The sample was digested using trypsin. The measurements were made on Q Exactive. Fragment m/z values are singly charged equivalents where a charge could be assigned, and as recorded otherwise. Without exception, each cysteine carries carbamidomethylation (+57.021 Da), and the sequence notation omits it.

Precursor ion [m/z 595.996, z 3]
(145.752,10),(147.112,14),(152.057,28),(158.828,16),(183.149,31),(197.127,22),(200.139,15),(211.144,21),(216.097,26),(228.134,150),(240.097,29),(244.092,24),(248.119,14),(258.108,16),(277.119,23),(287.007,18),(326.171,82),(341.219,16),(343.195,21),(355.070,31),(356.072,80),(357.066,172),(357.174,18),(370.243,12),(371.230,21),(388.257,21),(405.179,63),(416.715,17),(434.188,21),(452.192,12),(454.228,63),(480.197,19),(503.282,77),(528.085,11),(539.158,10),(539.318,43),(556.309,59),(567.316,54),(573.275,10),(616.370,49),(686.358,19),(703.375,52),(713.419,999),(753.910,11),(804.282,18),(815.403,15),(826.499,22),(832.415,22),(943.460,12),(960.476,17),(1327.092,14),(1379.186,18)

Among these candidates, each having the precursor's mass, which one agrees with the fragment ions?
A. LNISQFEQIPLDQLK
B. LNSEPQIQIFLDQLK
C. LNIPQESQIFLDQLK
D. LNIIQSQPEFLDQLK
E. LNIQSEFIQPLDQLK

Choose A, LNISQFEQIPLDQLK.

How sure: almost certain, 99%
Peak annotations: 147.112 y1 +K; 388.257 y3 +QL; 503.282 y4 +D; 616.370 y5 +L; 713.419 y6 +P; 826.499 y7 +I; 228.134 b2 +LN; 341.219 b3 +I; 556.309 b5 +SQ; 703.375 b6 +F; 832.415 b7 +E; 960.476 b8 +Q; 370.243 y3-H2O; 371.230 y3-NH3; 686.358 b6-NH3; 815.403 b7-NH3; 943.460 b8-NH3; 200.139 a2; 183.149 int(IP-CO); 211.144 int(IP); 216.097 int(SQ); 240.097 int(EQ-H2O); 244.092 int(DQ); 258.108 int(EQ); 277.119 int(FE); 326.171 int(PLD); 357.174 int(LDQ); 405.179 int(QFE); 454.228 int(PLDQ); 567.316 int(PLDQL)